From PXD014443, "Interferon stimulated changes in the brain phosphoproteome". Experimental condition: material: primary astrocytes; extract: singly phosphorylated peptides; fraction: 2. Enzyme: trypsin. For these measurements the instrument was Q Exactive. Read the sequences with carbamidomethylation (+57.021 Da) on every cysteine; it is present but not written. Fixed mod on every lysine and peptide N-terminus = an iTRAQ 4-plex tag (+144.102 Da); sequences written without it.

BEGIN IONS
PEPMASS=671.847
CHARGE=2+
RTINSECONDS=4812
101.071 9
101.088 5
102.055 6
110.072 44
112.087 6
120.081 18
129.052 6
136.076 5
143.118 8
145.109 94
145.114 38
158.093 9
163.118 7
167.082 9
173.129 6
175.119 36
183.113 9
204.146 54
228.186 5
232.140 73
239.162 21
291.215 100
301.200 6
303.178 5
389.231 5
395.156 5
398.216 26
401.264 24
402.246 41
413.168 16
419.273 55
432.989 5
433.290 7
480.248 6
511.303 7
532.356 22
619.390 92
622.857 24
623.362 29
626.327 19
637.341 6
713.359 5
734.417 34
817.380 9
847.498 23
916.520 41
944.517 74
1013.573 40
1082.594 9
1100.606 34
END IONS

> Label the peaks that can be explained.
y(1)+ +K at 291.215; y(2)+ +Q at 419.273; y(3)+ +I at 532.356; y(4)+ +S at 619.390; y(5)+ +D at 734.417; y(6)+ +I at 847.498; b(1)+ +S at 232.140; y(2)-H2O+ at 401.264; y(2)-NH3+ at 402.246; y(7)-H3PO4+ at 916.520; y(8)-H3PO4+ at 1013.573; b(3)-H3PO4+ at 398.216; b(4)-H3PO4+ at 511.303; b(5)-H3PO4+ at 626.327; b(6)-H3PO4+ at 713.359; a(1)+ at 204.146; a(2)+ at 301.200; p-H3PO4++ at 622.857; imm Q at 101.071; intact tag at 145.109; p-H3PO4++ M+1 at 623.362

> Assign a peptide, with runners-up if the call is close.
{"SPS(+79.97)IDSIQK": "99%"}

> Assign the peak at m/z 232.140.
m/z 232.140, ion b(1)+, the first residue (S), charge 1+.